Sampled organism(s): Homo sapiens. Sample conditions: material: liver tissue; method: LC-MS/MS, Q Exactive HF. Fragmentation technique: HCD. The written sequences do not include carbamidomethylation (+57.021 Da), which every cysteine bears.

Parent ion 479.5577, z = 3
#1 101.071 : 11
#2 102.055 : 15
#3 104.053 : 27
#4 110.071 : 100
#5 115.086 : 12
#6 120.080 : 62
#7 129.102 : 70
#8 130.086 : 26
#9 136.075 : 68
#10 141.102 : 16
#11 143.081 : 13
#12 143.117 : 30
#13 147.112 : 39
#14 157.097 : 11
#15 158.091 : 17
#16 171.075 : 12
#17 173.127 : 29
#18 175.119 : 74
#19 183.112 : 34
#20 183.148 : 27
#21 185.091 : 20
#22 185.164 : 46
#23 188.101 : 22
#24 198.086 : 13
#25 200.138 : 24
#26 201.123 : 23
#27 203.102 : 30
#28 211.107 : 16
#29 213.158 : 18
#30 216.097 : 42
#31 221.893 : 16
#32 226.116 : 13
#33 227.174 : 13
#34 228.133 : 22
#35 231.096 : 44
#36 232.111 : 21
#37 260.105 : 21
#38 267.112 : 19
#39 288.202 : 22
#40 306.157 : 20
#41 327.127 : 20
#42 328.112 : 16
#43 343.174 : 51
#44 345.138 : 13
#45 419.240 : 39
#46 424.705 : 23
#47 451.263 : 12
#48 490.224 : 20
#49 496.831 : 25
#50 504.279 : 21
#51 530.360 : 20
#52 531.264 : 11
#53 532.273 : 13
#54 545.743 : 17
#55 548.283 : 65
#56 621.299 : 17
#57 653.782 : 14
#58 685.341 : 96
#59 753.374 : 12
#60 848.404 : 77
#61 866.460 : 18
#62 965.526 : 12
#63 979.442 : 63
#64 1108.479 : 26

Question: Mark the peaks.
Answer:
mz,ion
175.119,y1 +R
306.157,y2 +M
419.240,y3 +I
548.283,y4 +E
685.341,y5 +H
343.174,y5²⁺
848.404,y6 +Y
424.705,y6²⁺
979.442,y7 +M
490.224,y7²⁺
1108.479,y8 +E
228.133,b2 +IN
158.091,y1-NH3
545.743,y8-H2O²⁺
653.782,y10-NH3²⁺
211.107,b2-NH3
200.138,a2
188.101,int(NT-CO)
198.086,int(NT-H2O)
203.102,int(TE-CO)
216.097,int(NT)
231.096,int(TE)
327.127,int(NTE-H2O)
345.138,int(NTE)
102.055,imm(E)
104.053,imm(M)
110.071,imm(H)
136.075,imm(Y)

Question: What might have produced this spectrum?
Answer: INTEMYHEIMR [90%]

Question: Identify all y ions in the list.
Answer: y1, y2, y3, y4, y5, y6, y7 and y8.